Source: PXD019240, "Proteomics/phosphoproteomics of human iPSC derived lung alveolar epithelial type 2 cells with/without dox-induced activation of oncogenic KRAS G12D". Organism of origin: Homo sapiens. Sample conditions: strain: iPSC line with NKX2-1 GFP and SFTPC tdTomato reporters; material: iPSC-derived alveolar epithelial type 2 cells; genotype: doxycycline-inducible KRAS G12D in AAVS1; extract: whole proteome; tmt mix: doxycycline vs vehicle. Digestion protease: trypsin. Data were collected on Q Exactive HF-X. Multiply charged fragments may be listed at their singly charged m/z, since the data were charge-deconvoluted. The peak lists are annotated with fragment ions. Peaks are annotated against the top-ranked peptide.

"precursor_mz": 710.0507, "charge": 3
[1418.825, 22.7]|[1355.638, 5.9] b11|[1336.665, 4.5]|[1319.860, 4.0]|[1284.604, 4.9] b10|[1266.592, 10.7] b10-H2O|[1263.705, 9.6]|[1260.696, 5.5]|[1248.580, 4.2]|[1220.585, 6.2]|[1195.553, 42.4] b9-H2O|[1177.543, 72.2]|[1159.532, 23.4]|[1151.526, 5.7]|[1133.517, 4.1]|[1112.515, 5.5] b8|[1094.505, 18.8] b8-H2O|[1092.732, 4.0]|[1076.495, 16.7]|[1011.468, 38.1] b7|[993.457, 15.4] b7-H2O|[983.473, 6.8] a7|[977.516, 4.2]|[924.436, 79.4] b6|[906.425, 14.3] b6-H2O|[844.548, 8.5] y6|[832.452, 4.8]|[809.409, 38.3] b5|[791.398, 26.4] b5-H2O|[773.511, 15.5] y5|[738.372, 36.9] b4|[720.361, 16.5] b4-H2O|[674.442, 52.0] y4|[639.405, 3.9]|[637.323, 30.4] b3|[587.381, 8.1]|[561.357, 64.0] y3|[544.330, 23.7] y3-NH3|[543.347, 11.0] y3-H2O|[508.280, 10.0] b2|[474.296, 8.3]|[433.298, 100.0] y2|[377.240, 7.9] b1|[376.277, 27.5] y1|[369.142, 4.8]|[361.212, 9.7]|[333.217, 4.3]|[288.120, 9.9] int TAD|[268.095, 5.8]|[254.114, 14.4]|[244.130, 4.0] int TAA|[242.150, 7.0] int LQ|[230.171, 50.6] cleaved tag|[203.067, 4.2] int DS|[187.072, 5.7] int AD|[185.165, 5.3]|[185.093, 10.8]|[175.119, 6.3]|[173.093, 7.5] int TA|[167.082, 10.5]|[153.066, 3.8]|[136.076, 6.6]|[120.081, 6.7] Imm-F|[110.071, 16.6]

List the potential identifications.
[TMT6plex]-FMETADSTTAAVLQGK[TMT6plex], 99%